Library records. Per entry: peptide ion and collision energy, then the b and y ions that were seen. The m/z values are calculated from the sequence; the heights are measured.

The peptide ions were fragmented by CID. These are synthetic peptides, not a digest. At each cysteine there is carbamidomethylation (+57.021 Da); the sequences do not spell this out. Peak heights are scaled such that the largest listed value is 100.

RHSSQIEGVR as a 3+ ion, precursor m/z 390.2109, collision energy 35
147.587, 6.8 = b2 2+
166.108, 0.7 = y3 2+
175.119, 19.3 = y1
191.103, 2.0 = b3 2+
234.619, 10.3 = b4 2+
274.187, 3.1 = y2
287.171, 21.9 = y5 2+
294.167, 32.3 = b2
298.649, 47.0 = b5 2+
331.209, 63.2 = y3
355.191, 55.9 = b6 2+
381.199, 38.2 = b3
419.712, 60.4 = b7 2+
438.233, 6.0 = y8 2+
448.223, 4.2 = b8 2+
460.251, 100.0 = y4
468.231, 27.8 = b4
497.757, 16.3 = b9 2+
506.762, 7.1 = y9 2+
573.336, 56.2 = y5
596.290, 40.4 = b5
701.394, 7.8 = y6
709.374, 3.9 = b6
788.426, 1.3 = y7
875.458, 0.7 = y8

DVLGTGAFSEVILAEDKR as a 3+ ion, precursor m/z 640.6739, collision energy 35
215.103, 13.1 = b2
274.145, 0.1 = y4 2+
303.214, 1.8 = y2
309.664, 0.1 = y5 2+
328.187, 6.7 = b3
385.208, 2.2 = b4
418.241, 0.5 = y3
422.748, 0.6 = y7 2+
472.282, 0.5 = y8 2+
486.256, 5.0 = b5
543.277, 1.0 = b6
580.320, 1.6 = y10 2+
614.314, 1.4 = b7
618.321, 2.3 = y5
653.854, 3.1 = y11 2+
689.372, 2.4 = y12 2+
717.883, 17.9 = y13 2+
731.405, 0.3 = y6
761.383, 0.3 = b8
768.407, 12.8 = y14 2+
796.918, 71.0 = y15 2+
844.489, 34.2 = y7
853.460, 100.0 = y16 2+
873.451, 0.2 = b17 2+
902.994, 0.4 = y17 2+
943.557, 0.1 = y8
977.457, 0.2 = b10
1189.610, 0.1 = b12

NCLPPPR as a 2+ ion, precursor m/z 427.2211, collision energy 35
175.119, 2.1 = y1
233.642, 1.0 = y4 2+
272.172, 1.2 = y2
275.081, 36.3 = b2
290.184, 0.5 = y5 2+
369.224, 4.4 = y3
370.200, 3.0 = y6 2+
388.165, 57.4 = b3
466.277, 100.0 = y4
485.218, 2.5 = b4
579.361, 28.0 = y5
582.270, 1.0 = b5
679.323, 0.7 = b6
739.392, 0.1 = y6

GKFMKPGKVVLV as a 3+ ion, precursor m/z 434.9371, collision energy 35
167.100, 0.2 = b3 2+
186.124, 11.9 = b2
231.170, 6.2 = y2
279.205, 1.9 = y5 2+
296.667, 1.5 = b5 2+
330.239, 0.6 = y3
333.192, 4.7 = b3
345.194, 1.7 = b6 2+
356.242, 19.9 = y7 2+
429.307, 0.8 = y4
437.752, 0.1 = b8 2+
464.233, 9.5 = b4
485.810, 6.1 = y9 2+
487.286, 8.0 = b9 2+
536.820, 18.1 = b10 2+
557.402, 0.5 = y5
559.344, 60.4 = y10 2+
592.328, 11.6 = b5
593.362, 100.0 = b11 2+
614.424, 1.7 = y6
623.391, 1.3 = y11 2+
689.380, 1.0 = b6
711.476, 12.5 = y7
746.402, 0.3 = b7
839.571, 1.2 = y8
874.497, 0.4 = b8
973.565, 0.3 = b9

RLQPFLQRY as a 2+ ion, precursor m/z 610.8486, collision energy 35
182.081, 1.3 = y1
248.156, 0.3 = b4 2+
270.192, 4.3 = b2
321.690, 0.2 = b5 2+
338.182, 4.3 = y2
378.232, 2.7 = b6 2+
398.251, 31.5 = b3
412.227, 1.6 = y6 2+
442.261, 0.8 = b7 2+
466.241, 3.9 = y3
476.256, 0.5 = y7 2+
495.304, 2.4 = b4
520.312, 100.0 = b8 2+
579.325, 4.0 = y4
642.372, 20.6 = b5
726.393, 1.2 = y5
755.456, 41.1 = b6
823.446, 30.8 = y6
883.515, 33.3 = b7
951.505, 14.3 = y7
1039.616, 0.3 = b8
1064.589, 18.3 = y8

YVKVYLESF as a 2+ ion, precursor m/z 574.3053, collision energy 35
166.086, 11.6 = y1
245.655, 0.1 = b4 2+
253.118, 62.6 = y2
263.139, 29.6 = b2
327.186, 0.2 = b5 2+
382.161, 13.3 = y3
391.234, 11.7 = b3
443.239, 0.4 = y7 2+
448.250, 6.1 = b7 2+
490.302, 21.5 = b4
491.766, 37.0 = b8 2+
495.245, 22.1 = y4
653.366, 35.8 = b5
658.308, 15.6 = y5
757.377, 19.3 = y6
766.450, 46.7 = b6
885.472, 90.7 = y7
895.492, 100.0 = b7
982.524, 50.0 = b8
984.540, 2.6 = y8